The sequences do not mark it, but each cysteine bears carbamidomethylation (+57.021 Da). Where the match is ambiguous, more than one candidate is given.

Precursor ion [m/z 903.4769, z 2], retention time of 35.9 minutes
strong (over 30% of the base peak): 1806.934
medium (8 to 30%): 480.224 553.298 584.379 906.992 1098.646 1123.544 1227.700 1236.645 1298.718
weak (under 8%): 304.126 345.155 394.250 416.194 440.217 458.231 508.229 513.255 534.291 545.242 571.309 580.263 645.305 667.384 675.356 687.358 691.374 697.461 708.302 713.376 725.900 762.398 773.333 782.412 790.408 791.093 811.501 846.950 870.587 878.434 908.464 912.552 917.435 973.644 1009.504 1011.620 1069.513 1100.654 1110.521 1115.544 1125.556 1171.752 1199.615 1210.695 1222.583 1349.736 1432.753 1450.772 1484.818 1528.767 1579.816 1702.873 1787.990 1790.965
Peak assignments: y5 (584.379), y6 +L (697.461), y7 +N (811.501), y8 +T (912.552), y9 +V (1011.620), y10 +S (1098.646), y11 +E (1227.700), y12 +A (1298.718), y13 +W (1484.818), b6 (708.302), b11 (1222.583), b3-H2O (304.126), b14-H2O (1528.767), internal SAW (345.155), internal SAWA (416.194)
Candidate peptides:
1. YSAWAESVTNLPQVIK (0.99)
Modified residues: none | Molecular formula: C83H128N20O25 | Precursor mass error: +1.8 ppm | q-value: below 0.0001 | Taxon: Homo sapiens | Neutral mass: 1804.939 Da

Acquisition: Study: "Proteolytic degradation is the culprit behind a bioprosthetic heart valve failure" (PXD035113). Derived from Homo sapiens. The peptides come from proteins digested with trypsin. The instrument was maXis.